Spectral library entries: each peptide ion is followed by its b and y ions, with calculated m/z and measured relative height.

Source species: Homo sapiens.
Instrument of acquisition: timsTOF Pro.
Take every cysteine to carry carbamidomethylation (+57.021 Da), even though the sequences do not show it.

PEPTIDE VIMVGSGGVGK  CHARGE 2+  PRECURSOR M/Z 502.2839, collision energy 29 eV
303.203 19 y3
344.200 18 b3
360.224 36 y4
417.246 18 y5
443.269 27 b4
504.278 37 y6
561.299 58 y7
587.322 18 b6
660.367 68 y8
791.408 100 y9
904.492 16 y10

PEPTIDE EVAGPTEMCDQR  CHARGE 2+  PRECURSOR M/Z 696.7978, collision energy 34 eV
300.155 100 b3
454.230 87 b5
578.235 99 y4
684.320 20 b7
709.276 65 y5
838.318 62 y6
939.366 48 y7
1036.419 62 y8
1093.440 46 y9
1164.477 43 y10

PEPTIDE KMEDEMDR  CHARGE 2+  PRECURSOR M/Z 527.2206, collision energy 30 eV
389.185 29 b3
504.212 85 b4
550.229 37 y4
665.256 80 y5
794.299 100 y6
925.339 74 y7

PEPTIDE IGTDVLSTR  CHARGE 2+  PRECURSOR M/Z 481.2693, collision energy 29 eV
272.160 6 b3
276.167 4 y2
363.199 4 y3
387.187 10 b4
476.283 38 y4
486.256 3 b5
575.351 21 y5
599.340 2 b6
690.378 38 y6
787.420 3 b8
791.426 44 y7
848.447 100 y8

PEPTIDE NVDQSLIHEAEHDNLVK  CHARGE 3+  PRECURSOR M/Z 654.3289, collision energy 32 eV
359.265 30 y3
527.762 68 y9(2+)
544.236 33 b5
588.335 25 y5
709.375 100 y12(2+)
725.394 4 y6
752.891 23 y13(2+)
854.437 28 y7
874.434 46 y15(2+)
925.474 42 y8
1054.516 33 y9
1191.575 35 y10
1304.659 24 y11

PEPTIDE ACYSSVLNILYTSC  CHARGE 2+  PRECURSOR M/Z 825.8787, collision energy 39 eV
266.081 48 y2
367.128 100 y3
395.138 51 b3
482.170 65 b4
530.192 49 y4
643.276 29 y5
756.360 35 y6
781.355 33 b7
895.398 31 b8
1008.482 20 b9
1121.566 29 b10